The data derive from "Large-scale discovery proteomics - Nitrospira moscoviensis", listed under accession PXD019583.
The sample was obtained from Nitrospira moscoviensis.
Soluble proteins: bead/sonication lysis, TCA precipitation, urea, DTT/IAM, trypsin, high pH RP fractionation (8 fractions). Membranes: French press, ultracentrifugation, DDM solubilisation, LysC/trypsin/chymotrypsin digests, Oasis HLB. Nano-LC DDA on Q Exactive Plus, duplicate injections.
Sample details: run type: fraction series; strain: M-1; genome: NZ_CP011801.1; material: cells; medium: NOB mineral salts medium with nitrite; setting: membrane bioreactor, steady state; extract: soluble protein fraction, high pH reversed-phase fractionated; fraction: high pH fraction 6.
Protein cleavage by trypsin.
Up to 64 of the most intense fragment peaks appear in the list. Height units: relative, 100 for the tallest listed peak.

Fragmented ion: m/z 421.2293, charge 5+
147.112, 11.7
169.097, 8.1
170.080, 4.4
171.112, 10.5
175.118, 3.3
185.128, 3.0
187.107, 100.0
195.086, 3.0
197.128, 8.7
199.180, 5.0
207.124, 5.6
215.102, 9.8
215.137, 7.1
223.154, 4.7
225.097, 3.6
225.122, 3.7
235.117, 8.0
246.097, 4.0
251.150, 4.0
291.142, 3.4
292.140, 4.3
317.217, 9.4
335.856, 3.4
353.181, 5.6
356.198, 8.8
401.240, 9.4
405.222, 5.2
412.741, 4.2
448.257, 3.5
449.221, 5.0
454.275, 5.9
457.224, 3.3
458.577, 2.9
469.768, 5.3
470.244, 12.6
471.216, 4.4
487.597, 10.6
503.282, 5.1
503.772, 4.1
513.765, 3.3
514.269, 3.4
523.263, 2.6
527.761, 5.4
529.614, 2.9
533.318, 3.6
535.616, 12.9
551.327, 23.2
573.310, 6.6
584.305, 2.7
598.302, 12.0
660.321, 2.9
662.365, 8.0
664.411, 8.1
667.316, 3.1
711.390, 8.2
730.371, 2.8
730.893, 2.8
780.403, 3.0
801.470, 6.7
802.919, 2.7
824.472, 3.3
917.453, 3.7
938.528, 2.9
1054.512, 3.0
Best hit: DVGLIGSHGQTVHHLPHGIK, 0.99
Chemical formula: C93H148N30O26; Monoisotopic mass: 2101.1181 Da; Share of listed intensity explained: 61%; Bond coverage: 12 of 19; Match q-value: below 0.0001; Source protein: Anhydro-N-acetylmuramic acid kinase (anmK, A0A0K2G7A3); Protein positions: 89-108; Precursor neutral mass: 2101.110 Da; Order not fixed by the main ion series: D1-V2, G3-L4, G6-S7, G9-V12, G18-I19
Fragment matches: 147.112: y1+, 317.217: y3+, 454.275: y4+, 551.327: y5+, 664.411: y6+, 801.470: y7+, 401.240: y7++, 938.528: y8+, 469.768: y8++, 662.365: y12++, 730.893: y13++, 487.597: y13+++, 802.919: y15++, 535.616: y15+++, 573.310: y16+++, 215.102: b2+, 187.107: a2+, 171.112: internal-GL, 195.086: internal-HG, 207.124: internal-PH-CO, 223.154: internal-HL-CO, 225.097: internal-SH, 235.117: internal-PH, 251.150: internal-HL, 292.140: internal-PHG, 405.222: internal-LPHG